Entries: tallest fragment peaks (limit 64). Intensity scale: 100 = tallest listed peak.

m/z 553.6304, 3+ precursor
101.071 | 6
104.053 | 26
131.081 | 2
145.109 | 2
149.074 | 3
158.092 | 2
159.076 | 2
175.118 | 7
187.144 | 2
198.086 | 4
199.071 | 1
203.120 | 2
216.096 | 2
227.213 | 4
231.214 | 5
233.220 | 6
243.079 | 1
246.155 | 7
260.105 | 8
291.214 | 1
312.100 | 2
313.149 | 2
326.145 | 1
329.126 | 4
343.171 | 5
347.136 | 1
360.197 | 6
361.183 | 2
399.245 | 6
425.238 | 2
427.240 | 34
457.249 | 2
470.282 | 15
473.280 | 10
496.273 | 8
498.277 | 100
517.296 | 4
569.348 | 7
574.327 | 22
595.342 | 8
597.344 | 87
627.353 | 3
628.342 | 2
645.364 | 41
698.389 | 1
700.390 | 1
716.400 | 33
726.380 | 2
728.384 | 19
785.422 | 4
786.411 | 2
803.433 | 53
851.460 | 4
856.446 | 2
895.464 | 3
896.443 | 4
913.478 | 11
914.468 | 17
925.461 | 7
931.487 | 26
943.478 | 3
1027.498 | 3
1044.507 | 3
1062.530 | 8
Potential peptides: {"(itraq4)-GGPAAVMQSAATLNAR": "high, 99%"}
Elemental formula: C66[13C]3H119N22[15N]O22S | Error: +0.1 ppm | Measured neutral mass: 1657.869 Da | Residues whose order the peaks leave open: G1-A4
Fragment annotation: y1 175.12; y2 246.16; y3 360.20; y4 473.28; y5 574.33; y6 645.36; y7 716.40; y8 803.43; y9 931.49; y10 1062.53; b4 427.24; b5 498.28; b6 597.34; b7 728.38; b8 856.45; b9 943.48; y1-NH3 158.09; y3-NH3 343.17; y6-H2O 627.35; y6-NH3 628.34; y7-H2O 698.39; y8-H2O 785.42; y8-NH3 786.41; y9-H2O 913.48; y9-NH3 914.47; b9-H2O 925.46; a4 399.25; a5 470.28; a6 569.35; a7 700.39; SA-CO internal 131.08; SA internal 159.08; QS-H2O internal 198.09; QS internal 216.10; MQ internal 260.11; MQS-H2O internal 329.13; MQS internal 347.14; immonium Q 101.07; immonium M 104.05; tag ion 145.11

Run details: The study covers Triticum aestivum and Triticum turgidum subsp. durum. Flour extracted with 50% 1-propanol/Tris/DTT (total extractable protein), acetone precipitation, trypsin digestion, iTRAQ 4-plex labelling, high-pH RP fractionation into 12 fractions, nanoLC on PepMap C18 with Q Exactive HF DDA. Sample details: material: wholemeal flour (grain); extract: total extractable protein (50% 1-propanol, Tris-HCl, DTT), tryptic peptides; itraq mix: control cultivar (114, 116) and ATI-silenced line (115, 117). Digest: trypsin. MS used: Q Exactive HF.